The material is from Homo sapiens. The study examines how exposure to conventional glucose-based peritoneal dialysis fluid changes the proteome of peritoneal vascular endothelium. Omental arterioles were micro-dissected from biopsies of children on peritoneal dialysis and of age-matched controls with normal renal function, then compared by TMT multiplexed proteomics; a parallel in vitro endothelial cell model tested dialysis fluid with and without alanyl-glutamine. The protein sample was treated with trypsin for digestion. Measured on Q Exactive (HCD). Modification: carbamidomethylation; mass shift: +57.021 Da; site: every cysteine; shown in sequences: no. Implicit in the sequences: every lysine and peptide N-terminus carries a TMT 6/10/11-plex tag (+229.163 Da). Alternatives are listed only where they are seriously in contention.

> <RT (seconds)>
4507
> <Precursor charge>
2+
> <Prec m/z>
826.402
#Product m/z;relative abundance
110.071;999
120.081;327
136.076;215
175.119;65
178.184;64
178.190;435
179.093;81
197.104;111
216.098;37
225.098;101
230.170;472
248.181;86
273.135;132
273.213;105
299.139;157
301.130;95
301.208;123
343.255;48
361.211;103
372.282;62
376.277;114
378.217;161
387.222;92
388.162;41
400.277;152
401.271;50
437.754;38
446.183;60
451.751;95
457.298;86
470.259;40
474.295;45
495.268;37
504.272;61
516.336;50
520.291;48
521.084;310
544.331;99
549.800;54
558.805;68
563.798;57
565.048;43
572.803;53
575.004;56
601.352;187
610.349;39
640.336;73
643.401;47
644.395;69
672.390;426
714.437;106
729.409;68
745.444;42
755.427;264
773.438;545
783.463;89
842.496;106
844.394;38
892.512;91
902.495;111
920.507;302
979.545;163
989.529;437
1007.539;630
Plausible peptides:
1) AVGSGATFSHYYY, probability 99%
Modifications: only the fixed ones
Elemental formula: C75[13C]4H107N16[15N]O22
Theoretical neutral mass: 1650.7881 Da
Backbone bonds with an ion: 10 of 12
Measured neutral mass: 1650.789 Da
Ions assigned:
H immonium: 110.071
F immonium: 120.081
Y immonium: 136.076
internal-SH-CO: 197.104
internal-SGA: 216.098
internal-SH: 225.098
whole tag: 230.170
internal-HY-CO: 273.135
a1: 273.213
internal-HY: 301.130
b1: 301.208
a2: 372.282
internal-SHY: 388.162
b2: 400.277
b3: 457.298
a4: 516.336
b4: 544.331
b10-H2O 2+: 563.798
b10 2+: 572.803
b5: 601.352
a6: 644.395
b6: 672.390
a7: 745.444
b7-H2O: 755.427
b7: 773.438
a8: 892.512
b8-H2O: 902.495
b8: 920.507
a9: 979.545
b9-H2O: 989.529
b9: 1007.539